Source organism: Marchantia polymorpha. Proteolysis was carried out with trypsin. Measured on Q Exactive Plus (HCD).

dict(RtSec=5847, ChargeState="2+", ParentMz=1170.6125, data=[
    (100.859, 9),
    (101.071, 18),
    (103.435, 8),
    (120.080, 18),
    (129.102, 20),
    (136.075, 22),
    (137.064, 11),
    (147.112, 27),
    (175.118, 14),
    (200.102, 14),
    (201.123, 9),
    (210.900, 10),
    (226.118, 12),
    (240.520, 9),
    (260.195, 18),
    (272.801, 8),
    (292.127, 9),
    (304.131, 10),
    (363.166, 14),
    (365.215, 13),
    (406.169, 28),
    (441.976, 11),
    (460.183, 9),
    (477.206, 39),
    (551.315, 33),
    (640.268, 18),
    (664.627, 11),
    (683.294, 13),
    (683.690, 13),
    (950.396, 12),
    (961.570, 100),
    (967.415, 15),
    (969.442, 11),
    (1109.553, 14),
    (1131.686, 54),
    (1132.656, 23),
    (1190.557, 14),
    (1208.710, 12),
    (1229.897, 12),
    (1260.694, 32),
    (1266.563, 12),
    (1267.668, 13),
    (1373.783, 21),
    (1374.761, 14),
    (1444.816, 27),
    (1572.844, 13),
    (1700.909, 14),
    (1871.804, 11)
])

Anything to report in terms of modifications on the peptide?
No, none.

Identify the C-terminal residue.
K (lysine).

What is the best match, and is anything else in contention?
NYQAYQQALEGLPSIIGYAIK
Estimated confidence: high

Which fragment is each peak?
| m/z | ion |
|---|---|
| 101.071 | immonium Q |
| 129.102 | y1-H2O |
| 136.075 | immonium Y |
| 147.112 | y1 |
| 200.102 | internal QA |
| 201.123 | internal SI |
| 260.195 | y2 |
| 292.127 | internal YQ |
| 363.166 | internal YQA |
| 406.169 | b3 |
| 460.183 | b4-NH3 |
| 477.206 | b4 |
| 551.315 | y5 |
| 640.268 | b5 |
| 950.396 | b8-NH3 |
| 961.570 | y9 |
| 967.415 | b8 |
| 1260.694 | y12 |
| 1266.563 | b11 |
| 1373.783 | y13 |
| 1444.816 | y14 |

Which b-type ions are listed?
b3, b4, b5, b8 and b11.

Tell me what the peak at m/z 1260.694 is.
m/z 1260.694: y12, the last 12 residues (EGLPSIIGYAIK), charge 1+.

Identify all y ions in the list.
y1, y2, y5, y9, y12, y13 and y14.

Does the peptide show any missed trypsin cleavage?
None were missed.